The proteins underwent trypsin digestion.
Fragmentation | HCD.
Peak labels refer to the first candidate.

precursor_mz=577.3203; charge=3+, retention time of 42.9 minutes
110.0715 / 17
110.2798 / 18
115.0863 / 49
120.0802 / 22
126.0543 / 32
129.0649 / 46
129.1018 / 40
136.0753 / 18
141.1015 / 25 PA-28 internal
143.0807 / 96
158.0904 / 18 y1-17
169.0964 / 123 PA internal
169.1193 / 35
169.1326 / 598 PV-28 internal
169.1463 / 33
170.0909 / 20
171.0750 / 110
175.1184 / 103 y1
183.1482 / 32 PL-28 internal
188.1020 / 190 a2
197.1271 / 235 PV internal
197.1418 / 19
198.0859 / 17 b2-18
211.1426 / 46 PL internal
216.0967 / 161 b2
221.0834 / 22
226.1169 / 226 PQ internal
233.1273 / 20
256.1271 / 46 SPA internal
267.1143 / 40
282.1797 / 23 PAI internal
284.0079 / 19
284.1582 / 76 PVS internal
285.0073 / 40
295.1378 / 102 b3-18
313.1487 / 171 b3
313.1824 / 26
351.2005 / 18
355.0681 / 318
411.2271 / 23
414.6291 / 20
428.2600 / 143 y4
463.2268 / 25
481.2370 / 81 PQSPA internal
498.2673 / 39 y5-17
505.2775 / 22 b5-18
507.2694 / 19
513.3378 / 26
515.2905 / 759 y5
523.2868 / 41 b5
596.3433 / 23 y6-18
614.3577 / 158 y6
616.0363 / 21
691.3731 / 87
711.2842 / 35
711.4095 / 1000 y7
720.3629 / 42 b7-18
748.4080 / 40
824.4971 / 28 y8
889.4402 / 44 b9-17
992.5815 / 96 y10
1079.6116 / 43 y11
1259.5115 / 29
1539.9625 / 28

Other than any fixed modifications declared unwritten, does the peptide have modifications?
None.

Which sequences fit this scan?
NTPLPQSPAIPVSGPVR
Assignment confidence: 99%